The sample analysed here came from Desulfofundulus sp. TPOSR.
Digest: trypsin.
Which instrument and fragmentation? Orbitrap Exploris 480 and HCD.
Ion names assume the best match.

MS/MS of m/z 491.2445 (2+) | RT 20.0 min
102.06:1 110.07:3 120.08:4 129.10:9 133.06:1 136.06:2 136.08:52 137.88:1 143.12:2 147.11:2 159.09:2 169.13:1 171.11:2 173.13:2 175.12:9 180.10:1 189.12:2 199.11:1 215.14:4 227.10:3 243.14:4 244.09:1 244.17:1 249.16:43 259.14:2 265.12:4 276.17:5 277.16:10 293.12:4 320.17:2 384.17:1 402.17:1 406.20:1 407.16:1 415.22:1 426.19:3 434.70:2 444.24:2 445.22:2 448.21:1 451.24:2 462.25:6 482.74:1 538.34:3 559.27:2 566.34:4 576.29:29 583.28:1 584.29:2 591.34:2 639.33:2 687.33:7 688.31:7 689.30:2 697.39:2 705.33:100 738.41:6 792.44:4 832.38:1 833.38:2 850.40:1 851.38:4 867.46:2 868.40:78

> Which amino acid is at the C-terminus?
It is arginine (R).

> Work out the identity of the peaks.
175.12: y1 +R, 276.17: y2 +T, 462.25: y3 +W, 576.29: y4 +N, 705.33: y5 +E, 868.40: y6 +Y, 434.70: y6^2, 277.16: b2 +IY, 406.20: b3 +E, 445.22: y3-NH3, 687.33: y5-H2O, 851.38: y6-NH3, 688.31: b5-H2O, 249.16: a2, 244.09: int(EN), 265.12: int(YE-CO), 293.12: int(YE), 407.16: int(YEN), 102.06: imm(E), 136.08: imm(Y), 159.09: imm(W)

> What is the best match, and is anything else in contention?
- IYENWTR	almost certain

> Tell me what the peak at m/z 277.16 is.
The peak at m/z 277.16 belongs to b2, i.e. the first 2 residues (IY), charge 1+.